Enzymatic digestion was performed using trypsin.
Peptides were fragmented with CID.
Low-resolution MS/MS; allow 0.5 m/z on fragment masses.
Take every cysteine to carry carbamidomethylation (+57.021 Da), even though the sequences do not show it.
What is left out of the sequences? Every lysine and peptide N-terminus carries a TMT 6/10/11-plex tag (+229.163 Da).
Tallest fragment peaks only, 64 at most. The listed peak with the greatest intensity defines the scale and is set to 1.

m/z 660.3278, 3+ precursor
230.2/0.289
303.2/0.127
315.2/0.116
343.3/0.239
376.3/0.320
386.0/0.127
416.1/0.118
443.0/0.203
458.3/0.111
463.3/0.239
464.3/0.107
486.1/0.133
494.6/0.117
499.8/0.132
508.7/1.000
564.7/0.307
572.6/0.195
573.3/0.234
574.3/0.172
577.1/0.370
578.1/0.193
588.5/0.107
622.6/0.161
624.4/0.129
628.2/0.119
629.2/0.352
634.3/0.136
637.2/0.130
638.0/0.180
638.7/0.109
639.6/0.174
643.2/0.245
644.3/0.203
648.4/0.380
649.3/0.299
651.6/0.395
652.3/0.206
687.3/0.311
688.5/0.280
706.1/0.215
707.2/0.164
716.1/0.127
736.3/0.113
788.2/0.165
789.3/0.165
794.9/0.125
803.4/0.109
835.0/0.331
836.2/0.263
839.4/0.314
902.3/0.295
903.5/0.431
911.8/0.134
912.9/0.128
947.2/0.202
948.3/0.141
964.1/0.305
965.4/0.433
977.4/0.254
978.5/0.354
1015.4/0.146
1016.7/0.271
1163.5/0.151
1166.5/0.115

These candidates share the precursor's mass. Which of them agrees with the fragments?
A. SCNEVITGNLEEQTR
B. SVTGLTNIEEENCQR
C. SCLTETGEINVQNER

Chosen: B (SVTGLTNIEEENCQR).

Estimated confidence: 99%
Interpreted peaks:
  303.2 y2
  463.3 y3
  577.1 y4
  706.1 y5
  835.0 y6
  964.1 y7
  416.1 b2
  687.3 b5
  788.2 b6
  902.3 b7
  1015.4 b8
  508.7 b8²⁺
  572.6 b9²⁺
  637.2 b10²⁺
  839.4 b13²⁺